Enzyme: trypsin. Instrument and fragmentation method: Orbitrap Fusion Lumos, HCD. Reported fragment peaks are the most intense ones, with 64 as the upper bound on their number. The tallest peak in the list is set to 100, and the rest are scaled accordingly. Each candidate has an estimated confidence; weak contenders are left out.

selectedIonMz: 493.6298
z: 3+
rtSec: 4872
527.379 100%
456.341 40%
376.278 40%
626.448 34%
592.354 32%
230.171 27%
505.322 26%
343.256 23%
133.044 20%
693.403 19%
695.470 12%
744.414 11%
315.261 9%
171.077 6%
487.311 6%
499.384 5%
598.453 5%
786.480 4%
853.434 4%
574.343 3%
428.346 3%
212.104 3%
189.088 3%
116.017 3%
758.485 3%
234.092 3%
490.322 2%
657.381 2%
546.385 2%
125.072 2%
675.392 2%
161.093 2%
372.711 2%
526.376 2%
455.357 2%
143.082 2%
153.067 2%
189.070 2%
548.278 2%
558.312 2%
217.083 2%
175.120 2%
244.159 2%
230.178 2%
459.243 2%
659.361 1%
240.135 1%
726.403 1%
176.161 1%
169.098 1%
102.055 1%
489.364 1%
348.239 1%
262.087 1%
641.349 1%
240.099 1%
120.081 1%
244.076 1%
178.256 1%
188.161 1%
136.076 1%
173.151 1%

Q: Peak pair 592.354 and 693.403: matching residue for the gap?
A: gap=101.049; residue=threonine (T); residue mass=101.048

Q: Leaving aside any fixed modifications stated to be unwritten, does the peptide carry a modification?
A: Yes, a TMT 6/10/11-plex tag on the N-terminus, carbamidomethylation on C5 and a TMT 6/10/11-plex tag on K9.

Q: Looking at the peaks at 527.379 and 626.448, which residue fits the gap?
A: Between the peaks lies a gap of 99.069, matching valine (V), for which the residue mass is 99.068.

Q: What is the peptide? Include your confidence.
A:
1) (tmt)-IIAVC(cam)TSEK(tmt) (confidence 99%)

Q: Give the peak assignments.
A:
376.278 y1 +K(tmt)
505.322 y2 +E
592.354 y3 +S
693.403 y4 +T
853.434 y5 +C(cam)
343.256 b1 +(tmt)-I
456.341 b2 +I
527.379 b3 +A
626.448 b4 +V
786.480 b5 +C(cam)
487.311 y2-H2O
244.159 y2-H2O^2
574.343 y3-H2O
675.392 y4-H2O
315.261 a1
428.346 a2
499.384 a3
598.453 a4
758.485 a5
161.093 internal-TS-CO
171.077 internal-TS-H2O
189.088 internal-TS
217.083 internal-SE
234.092 internal-C(cam)T-CO
244.076 internal-C(cam)T-H2O
262.087 internal-C(cam)T
102.055 immonium E
133.044 immonium C(cam)
230.171 cleaved tag

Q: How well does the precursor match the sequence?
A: Error in ppm: +6.5 (calculated m/z 493.6266).